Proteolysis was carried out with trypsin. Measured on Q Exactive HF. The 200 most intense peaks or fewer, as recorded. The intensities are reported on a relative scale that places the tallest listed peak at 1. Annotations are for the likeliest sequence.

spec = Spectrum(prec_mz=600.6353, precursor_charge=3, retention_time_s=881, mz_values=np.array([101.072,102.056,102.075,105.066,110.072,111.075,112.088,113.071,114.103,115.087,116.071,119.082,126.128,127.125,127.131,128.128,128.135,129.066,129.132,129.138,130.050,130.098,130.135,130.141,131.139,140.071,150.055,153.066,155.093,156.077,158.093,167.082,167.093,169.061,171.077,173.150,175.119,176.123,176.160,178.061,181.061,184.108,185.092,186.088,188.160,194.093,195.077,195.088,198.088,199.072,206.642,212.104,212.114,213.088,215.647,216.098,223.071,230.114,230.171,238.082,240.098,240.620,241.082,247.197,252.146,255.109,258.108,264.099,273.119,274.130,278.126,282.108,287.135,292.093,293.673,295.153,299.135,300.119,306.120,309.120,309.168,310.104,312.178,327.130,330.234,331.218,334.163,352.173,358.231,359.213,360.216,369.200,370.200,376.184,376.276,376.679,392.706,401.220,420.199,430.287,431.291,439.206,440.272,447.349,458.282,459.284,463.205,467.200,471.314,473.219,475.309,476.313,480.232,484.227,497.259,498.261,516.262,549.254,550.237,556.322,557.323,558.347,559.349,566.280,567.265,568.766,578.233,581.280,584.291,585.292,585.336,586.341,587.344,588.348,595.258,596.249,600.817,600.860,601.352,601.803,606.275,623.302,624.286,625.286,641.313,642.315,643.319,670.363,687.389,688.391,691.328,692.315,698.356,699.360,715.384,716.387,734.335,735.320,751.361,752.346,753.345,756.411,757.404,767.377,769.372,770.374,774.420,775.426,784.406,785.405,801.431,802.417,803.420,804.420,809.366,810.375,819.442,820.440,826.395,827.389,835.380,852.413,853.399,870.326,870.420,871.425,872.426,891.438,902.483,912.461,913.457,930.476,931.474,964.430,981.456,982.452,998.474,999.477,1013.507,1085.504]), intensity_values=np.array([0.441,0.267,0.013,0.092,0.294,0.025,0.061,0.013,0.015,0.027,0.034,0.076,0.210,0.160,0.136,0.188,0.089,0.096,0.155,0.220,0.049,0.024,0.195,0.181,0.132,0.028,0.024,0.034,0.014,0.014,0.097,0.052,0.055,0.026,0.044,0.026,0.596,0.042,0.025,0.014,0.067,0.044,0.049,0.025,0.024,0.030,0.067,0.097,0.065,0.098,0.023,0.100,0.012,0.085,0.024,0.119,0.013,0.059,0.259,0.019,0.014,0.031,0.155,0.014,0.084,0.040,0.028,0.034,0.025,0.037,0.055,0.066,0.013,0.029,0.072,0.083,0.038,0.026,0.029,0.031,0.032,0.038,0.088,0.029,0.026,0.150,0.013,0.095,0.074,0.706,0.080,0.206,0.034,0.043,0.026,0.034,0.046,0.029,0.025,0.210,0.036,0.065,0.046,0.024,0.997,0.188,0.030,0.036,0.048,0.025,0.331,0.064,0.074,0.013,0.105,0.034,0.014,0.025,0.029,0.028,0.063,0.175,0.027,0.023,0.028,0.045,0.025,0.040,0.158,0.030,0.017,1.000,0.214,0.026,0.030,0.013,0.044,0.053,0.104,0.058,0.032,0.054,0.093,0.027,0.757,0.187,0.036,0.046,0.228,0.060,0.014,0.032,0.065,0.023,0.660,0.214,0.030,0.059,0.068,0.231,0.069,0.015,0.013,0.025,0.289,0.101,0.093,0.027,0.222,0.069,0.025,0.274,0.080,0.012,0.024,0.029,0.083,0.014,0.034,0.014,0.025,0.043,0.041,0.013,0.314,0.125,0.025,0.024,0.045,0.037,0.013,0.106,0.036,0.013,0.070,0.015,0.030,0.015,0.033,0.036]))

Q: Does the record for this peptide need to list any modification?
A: Yes. The peptide carries the following: a TMT 6/10/11-plex tag on the N-terminus.

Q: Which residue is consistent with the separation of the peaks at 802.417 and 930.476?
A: The step is 128.059; glutamine (Q) has residue mass 128.059 and matches it.

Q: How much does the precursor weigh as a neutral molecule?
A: It comes to 1798.884 Da, via (m/z − 1.00728) × 3.

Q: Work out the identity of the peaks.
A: 101.072 imm Q; 102.056 imm E; 102.075 imm Q+i; 110.072 imm H; 111.075 imm H+i; 112.088 imm R-NH3; 126.128 reporter; 127.125 reporter; 127.131 reporter; 128.128 reporter; 128.135 reporter; 129.132 reporter; 129.138 reporter; 130.135 reporter; 130.141 reporter; 131.139 reporter; 158.093 y1-NH3; 167.093 internal GH-CO; 175.119 y1; 176.123 y1+i; 186.088 internal QG; 195.088 internal GH; 198.088 internal SQ-H2O; 212.104 internal QT-H2O; 216.098 internal SQ; 230.114 internal QT; 230.171 cleaved tag; 240.098 internal QE-H2O; 240.620 y4-NH3²⁺; 255.109 internal QGS-H2O; 258.108 internal QE; 273.119 internal QGS; 287.135 internal TQG; 295.153 y2-NH3; 312.178 y2; 331.218 a1; 352.173 y3-NH3; 359.213 b1; 360.216 b1+i; 369.200 y3; 370.200 y3+i; 376.184 y7-H2O²⁺; 376.679 y7-NH3²⁺; 430.287 a2; 431.291 a2+i; 440.272 b2-H2O; 458.282 b2; 459.284 b2+i; 480.232 y4-NH3; 497.259 y4; 498.261 y4+i; 558.347 a3; 559.349 a3+i; 566.280 y5-H2O; 567.265 y5-NH3; 584.291 y5; 585.292 y5+i; 586.341 b3; 587.344 b3+i; 588.348 b3+2i; 623.302 y6-H2O; 624.286 y6-NH3; 625.286 y6-NH3+i; 641.313 y6; 642.315 y6+i; 643.319 y6+2i; 687.389 a4; 688.391 a4+i; 698.356 b4-NH3; 699.360 b4-NH3+i; 715.384 b4; 716.387 b4+i; 751.361 y7-H2O; 752.346 y7-NH3; 753.345 y7-NH3+i; 769.372 y7; 770.374 y7+i; 774.420 a5; 775.426 a5+i; 784.406 b5-H2O; 785.405 b5-H2O+i; 802.417 b5; 803.420 b5+i; 804.420 b5+2i; 852.413 y8-H2O; 853.399 y8-NH3; 870.420 y8; 871.425 y8+i; 872.426 y8+2i; 902.483 a6; 912.461 b6-H2O; 913.457 b6-H2O+i; 930.476 b6; 931.474 b6+i; 981.456 y9-NH3; 982.452 y9-NH3+i; 998.474 y9; 999.477 y9+i; 1013.507 b7-H2O; 1085.504 y10

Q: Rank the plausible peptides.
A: [TMT6plex]-EVQESQTQGSQGHR
Match confidence: 0.99

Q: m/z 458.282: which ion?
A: The ion b2 gives the peak at m/z 458.282; it corresponds to the first 2 residues (EV), charge 1+.

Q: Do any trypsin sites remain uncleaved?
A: There are none.

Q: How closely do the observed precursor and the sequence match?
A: The calculated m/z comes out at 600.6326, for an error of +4.4 ppm.